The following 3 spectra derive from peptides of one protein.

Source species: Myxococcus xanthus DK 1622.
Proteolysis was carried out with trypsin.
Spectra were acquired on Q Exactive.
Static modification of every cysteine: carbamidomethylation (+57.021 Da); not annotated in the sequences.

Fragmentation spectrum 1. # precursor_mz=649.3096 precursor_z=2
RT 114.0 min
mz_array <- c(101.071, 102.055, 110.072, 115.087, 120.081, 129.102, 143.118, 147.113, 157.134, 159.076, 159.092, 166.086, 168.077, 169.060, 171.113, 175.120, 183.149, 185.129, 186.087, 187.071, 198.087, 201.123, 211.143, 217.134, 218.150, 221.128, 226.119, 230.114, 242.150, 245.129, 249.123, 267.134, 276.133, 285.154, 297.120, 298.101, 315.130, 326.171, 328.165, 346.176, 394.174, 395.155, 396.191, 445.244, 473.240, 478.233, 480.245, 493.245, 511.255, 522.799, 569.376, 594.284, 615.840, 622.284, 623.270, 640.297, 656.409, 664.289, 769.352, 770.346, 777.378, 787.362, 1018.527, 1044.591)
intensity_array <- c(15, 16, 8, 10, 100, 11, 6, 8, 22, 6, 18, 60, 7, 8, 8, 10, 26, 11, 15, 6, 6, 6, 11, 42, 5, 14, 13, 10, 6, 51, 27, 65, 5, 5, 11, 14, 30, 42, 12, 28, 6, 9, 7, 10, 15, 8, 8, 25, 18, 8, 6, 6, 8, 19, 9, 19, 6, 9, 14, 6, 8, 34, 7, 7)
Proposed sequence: QGEPIDFPFTF
P(correct): 99%
Also possible: none close
Assigned peaks: a1 (101.071) | immonium E (102.055) | immonium F (120.081) | internal-GE-CO (159.076) | y1 (166.086) | b2-H2O (168.077) | b2-NH3 (169.060) | internal-PI-CO (183.149) | b2 (186.087) | internal-GE (187.071) | internal-PI (211.143) | internal-FP-CO (217.134) | internal-FP (245.129) | y2-H2O (249.123) | y2 (267.134) | b3-H2O (297.120) | b3-NH3 (298.101) | b3 (315.130) | internal-PID (326.171) | internal-PFT-H2O (328.165) | internal-PFT (346.176) | b4-H2O (394.174) | b4-NH3 (395.155) | y3-H2O (396.191) | internal-PIDF (473.240) | y4-H2O (493.245) | y4 (511.255) | b6-H2O (622.284) | b6-NH3 (623.270) | b6 (640.297) | b7-H2O (769.352) | b7 (787.362)

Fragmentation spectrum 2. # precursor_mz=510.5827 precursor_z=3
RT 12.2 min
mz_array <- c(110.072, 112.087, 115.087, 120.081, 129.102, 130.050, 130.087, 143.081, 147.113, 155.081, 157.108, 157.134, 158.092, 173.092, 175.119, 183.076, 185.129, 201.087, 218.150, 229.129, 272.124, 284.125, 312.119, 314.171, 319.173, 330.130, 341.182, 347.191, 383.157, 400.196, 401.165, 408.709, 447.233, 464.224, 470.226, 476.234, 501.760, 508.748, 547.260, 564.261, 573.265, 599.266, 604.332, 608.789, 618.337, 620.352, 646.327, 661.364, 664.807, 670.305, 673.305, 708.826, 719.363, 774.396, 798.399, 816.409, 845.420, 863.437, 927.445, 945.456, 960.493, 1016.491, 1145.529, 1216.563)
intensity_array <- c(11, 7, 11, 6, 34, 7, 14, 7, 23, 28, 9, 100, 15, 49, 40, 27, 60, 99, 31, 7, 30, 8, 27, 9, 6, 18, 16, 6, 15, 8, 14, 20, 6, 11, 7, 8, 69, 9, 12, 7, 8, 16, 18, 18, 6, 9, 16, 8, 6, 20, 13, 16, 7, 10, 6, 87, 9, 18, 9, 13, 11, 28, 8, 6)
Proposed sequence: LAEAEAEPDKEEAK
P(correct): 99%
Also possible: none close
Assigned peaks: y1-H2O (129.102) | y1-NH3 (130.087) | y1 (147.113) | a2 (157.134) | internal-AE-CO (173.092) | internal-AE-H2O (183.076) | b2 (185.129) | internal-AE (201.087) | y2 (218.150) | internal-AEA (272.124) | internal-EAE-H2O (312.119) | b3 (314.171) | internal-EAE (330.130) | internal-PDK (341.182) | y3 (347.191) | y7-NH3++ (400.196) | internal-AEAE (401.165) | y7++ (408.709) | y8-H2O++ (464.224) | internal-EPDK (470.226) | y4 (476.234) | y9++ (508.748) | y10-H2O++ (564.261) | y10++ (573.265) | internal-PDKEE (599.266) | y5 (604.332) | y11++ (608.789) | internal-PDKEEA (670.305) | y12++ (673.305) | y13++ (708.826) | y6 (719.363) | y7-H2O (798.399) | y7 (816.409) | y8-H2O (927.445) | y8 (945.456) | y9 (1016.491) | y10 (1145.529) | y11 (1216.563)
Apparently also in the isolation window: RGGEFVQAR/2 at m/z 510.27, with y1 (175.119) | b5 (547.260) | y5 (620.352) | b6 (646.327) | b8 (845.420) | y8 (863.437)

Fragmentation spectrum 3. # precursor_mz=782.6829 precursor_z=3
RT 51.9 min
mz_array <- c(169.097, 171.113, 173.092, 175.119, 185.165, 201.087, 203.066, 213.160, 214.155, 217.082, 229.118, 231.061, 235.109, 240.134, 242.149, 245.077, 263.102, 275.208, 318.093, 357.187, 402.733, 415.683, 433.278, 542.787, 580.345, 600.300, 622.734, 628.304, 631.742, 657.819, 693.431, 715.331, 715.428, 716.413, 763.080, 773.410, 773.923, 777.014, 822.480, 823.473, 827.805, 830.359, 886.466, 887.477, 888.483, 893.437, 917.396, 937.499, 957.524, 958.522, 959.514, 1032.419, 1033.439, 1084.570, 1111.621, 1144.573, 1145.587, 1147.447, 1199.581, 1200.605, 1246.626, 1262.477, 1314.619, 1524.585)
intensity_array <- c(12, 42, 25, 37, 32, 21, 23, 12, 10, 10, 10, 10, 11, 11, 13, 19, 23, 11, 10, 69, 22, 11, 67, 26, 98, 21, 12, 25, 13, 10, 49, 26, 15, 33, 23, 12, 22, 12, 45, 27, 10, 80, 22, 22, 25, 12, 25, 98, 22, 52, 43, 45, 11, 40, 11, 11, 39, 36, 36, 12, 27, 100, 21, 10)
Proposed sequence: AERPSSSDSDDDFDELFGTKK
P(correct): 99%
Also possible: none close
Assigned peaks: a2 (173.092) | b2 (201.087) | internal-SD (203.066) | internal-DE-CO (217.082) | internal-DD (231.061) | internal-DF-CO (235.109) | internal-DE (245.077) | internal-DF (263.102) | y2 (275.208) | internal-DSD (318.093) | b3 (357.187) | y7-H2O++ (402.733) | b8++ (415.683) | y4 (433.278) | y9++ (542.787) | y5 (580.345) | y10++ (600.300) | b12-H2O++ (622.734) | b6 (628.304) | b12++ (631.742) | y11++ (657.819) | y6 (693.431) | b7 (715.331) | p-NH3+++ (777.014) | y7 (822.480) | b8 (830.359) | b9 (917.396) | y8 (937.499) | b10 (1032.419) | y9 (1084.570) | b11 (1147.447) | y10 (1199.581) | b12 (1262.477) | y11 (1314.619) | b14 (1524.585)

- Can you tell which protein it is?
  Adventurous gliding motility protein AgmX (agmX, Q1D2V2).

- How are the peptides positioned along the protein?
  LAEAEAEPDKEEAK (131-144), AERPSSSDSDDDFDELFGTKK (536-556), QGEPIDFPFTF (664-674).

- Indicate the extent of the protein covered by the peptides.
  Sequence coverage is 7% (46 of 674 residues).